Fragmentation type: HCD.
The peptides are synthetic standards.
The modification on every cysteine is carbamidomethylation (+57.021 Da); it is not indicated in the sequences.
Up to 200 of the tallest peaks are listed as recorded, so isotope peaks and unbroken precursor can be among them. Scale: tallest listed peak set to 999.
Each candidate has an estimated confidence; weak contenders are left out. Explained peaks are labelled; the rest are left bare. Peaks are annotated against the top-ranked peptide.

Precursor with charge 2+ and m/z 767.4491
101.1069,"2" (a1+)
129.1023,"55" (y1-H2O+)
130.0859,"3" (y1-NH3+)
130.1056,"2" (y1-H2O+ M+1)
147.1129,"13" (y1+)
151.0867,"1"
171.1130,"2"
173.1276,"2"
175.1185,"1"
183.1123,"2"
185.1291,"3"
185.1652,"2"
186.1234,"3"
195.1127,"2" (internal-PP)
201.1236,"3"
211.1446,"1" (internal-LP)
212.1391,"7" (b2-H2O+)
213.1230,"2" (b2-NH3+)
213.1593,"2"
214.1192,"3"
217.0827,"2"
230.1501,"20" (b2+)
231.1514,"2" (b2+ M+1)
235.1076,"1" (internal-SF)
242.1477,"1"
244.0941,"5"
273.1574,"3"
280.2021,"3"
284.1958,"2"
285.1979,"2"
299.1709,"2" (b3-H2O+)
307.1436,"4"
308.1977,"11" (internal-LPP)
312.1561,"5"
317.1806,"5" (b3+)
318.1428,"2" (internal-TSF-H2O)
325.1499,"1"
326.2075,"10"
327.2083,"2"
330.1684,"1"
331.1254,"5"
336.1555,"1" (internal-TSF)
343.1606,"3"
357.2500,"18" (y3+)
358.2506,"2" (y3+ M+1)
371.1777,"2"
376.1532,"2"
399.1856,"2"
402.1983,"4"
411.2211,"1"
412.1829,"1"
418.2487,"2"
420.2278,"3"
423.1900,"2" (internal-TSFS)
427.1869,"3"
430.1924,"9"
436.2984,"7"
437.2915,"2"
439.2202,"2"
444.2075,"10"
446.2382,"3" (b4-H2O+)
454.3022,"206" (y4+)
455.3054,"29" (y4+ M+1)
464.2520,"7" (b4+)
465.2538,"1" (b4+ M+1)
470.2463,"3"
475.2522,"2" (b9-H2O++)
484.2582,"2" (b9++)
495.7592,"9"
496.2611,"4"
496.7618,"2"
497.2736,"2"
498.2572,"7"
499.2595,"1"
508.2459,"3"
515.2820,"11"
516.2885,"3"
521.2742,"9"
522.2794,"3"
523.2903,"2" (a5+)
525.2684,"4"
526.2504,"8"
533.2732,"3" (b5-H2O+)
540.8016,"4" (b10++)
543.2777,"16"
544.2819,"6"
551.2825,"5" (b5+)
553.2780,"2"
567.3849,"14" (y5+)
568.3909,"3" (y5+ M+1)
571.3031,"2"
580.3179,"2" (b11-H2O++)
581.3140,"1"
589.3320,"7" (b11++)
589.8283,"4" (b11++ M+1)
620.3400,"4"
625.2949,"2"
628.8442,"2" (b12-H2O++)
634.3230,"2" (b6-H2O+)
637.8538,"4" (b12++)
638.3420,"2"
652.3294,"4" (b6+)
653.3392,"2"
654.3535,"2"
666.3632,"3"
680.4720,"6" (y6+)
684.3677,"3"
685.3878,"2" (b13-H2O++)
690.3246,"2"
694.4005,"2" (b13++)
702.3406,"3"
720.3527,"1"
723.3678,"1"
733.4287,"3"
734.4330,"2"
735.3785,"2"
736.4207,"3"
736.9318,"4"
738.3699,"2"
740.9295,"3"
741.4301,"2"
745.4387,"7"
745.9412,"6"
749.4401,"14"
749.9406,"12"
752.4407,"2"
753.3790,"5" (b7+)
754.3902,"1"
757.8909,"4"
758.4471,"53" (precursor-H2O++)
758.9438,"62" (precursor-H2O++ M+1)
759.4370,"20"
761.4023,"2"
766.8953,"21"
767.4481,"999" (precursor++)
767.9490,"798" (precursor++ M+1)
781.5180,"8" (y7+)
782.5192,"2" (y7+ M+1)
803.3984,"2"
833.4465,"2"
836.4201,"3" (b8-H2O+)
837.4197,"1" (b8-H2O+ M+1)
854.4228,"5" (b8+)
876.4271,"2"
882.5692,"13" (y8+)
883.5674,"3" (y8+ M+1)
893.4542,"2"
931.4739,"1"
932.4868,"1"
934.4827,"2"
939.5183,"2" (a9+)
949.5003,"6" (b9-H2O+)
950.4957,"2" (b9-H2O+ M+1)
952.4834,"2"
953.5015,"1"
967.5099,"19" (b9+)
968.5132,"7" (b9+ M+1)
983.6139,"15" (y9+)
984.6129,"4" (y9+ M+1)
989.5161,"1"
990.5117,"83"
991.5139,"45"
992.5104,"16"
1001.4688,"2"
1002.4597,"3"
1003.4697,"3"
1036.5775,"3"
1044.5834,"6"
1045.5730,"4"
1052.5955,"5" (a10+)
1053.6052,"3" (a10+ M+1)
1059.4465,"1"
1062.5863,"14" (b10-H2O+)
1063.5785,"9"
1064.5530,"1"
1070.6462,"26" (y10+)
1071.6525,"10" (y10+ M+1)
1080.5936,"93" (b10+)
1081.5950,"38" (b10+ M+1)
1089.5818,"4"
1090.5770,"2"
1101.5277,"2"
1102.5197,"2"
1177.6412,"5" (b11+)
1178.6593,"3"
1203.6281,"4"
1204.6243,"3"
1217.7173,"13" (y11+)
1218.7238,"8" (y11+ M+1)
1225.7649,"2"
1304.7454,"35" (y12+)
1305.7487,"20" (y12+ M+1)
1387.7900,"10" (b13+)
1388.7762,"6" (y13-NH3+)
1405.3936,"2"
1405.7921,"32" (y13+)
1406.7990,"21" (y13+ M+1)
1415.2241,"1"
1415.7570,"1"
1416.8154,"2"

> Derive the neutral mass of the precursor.
1532.884 Da, found by subtracting 1.00728 from the m/z and multiplying the difference by 2.

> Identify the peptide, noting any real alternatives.
KTSFSTTTLLPPIK
Est. probability: 0.99